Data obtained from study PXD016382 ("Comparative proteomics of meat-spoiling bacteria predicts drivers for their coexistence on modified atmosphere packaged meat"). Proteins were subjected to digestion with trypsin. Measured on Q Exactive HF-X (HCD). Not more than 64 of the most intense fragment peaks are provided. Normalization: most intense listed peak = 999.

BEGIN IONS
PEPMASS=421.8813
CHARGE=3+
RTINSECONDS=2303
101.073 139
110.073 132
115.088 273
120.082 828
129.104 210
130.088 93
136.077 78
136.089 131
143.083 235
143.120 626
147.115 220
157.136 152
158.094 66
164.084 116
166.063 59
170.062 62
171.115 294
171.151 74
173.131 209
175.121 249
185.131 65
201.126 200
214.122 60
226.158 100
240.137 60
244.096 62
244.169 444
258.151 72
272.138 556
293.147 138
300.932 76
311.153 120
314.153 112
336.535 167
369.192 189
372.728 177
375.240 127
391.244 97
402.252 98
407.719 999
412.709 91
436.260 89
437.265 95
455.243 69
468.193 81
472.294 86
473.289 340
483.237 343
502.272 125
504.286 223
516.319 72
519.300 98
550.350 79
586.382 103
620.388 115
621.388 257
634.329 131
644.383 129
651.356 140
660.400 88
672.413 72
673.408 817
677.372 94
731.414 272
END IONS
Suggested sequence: RDPNFDQFPK
Confidence: firm
Mods: none | Precursor mass error: +14.0 ppm | Bonds covered: 7 of 9 | Precursor neutral mass: 1262.622 Da
Assigned peaks:
mz,ion
147.115,y1
244.169,y2
519.300,y4
634.329,y5
272.138,b2
369.192,b3
483.237,b4
129.104,y1-H2O
130.088,y1-NH3
226.158,y2-H2O
502.272,y4-NH3
455.243,a4
101.073,imm Q
120.082,imm F